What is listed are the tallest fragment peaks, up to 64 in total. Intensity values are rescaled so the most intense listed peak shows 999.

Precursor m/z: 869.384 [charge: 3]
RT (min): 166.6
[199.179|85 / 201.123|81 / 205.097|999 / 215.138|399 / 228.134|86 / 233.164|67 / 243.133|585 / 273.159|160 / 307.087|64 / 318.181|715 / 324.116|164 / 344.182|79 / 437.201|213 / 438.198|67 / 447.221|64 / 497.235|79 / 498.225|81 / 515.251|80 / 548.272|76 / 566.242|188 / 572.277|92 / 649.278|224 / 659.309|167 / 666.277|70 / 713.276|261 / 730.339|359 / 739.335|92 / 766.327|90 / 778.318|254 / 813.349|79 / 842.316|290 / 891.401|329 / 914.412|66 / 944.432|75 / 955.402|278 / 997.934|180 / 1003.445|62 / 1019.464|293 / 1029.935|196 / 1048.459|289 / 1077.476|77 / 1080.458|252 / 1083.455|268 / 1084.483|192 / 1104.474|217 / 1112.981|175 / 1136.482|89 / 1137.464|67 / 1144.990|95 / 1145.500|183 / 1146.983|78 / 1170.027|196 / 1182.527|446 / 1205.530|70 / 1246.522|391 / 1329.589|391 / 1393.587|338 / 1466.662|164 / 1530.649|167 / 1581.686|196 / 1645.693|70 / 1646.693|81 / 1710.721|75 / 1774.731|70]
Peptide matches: {"GFLETGNLEDHFYQLEM[Oxidation]ELC[Methylthio]R": "99%"}
Chemical formula: C113H168N28O37S3
Theoretical neutral mass: 2605.1287 Da
Bonds covered: 16 of 20
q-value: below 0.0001
Source protein: V-type proton ATPase subunit d (VMA6, P32366)
Location: 277-297
Species: Saccharomyces cerevisiae
Peak labels: y2 at 324.116 | y3 at 437.201 | y4 at 566.242 | y5 at 713.276 | y6 at 842.316 | y7 at 955.402 | y8 at 1083.455 | y9 at 1246.522 | y10 at 1393.587 | y11 at 1530.649 | y12 at 1645.693 | y13 at 1774.731 | y16(2+) at 1029.935 | y17(2+) at 1080.458 | y18(2+) at 1144.990 | b2 at 205.097 | b3 at 318.181 | b4 at 447.221 | b5 at 548.272 | y2-NH3 at 307.087 | y5-CH4SO at 649.278 | y6-CH4SO at 778.318 | y7-CH4SO at 891.401 | y8-CH4SO at 1019.464 | y9-CH4SO at 1182.527 | y10-CH4SO at 1329.589 | y12-CH4SO at 1581.686 | y13-CH4SO at 1710.721 | y16-CH4SO(2+) at 997.934 | y17-CH4SO(2+) at 1048.459 | y18-CH4SO(2+) at 1112.981 | y18-NH3(2+) at 1136.482 | b9-NH3 at 944.432 | internal LE-CO at 215.138 | internal NL at 228.134 | internal LE at 243.133 | internal LET at 344.182 | y18(2+) M+1 at 1145.500 | y12 M+1 at 1646.693

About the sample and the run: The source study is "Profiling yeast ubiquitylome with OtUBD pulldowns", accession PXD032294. Sample source (organism): Saccharomyces cerevisiae. Sample details: material: whole cell lysate, affinity pulldown eluate; medium: YPD; time: mid-exponential phase. The proteins underwent trypsin digestion. Measurements were performed with Q Exactive as the instrument.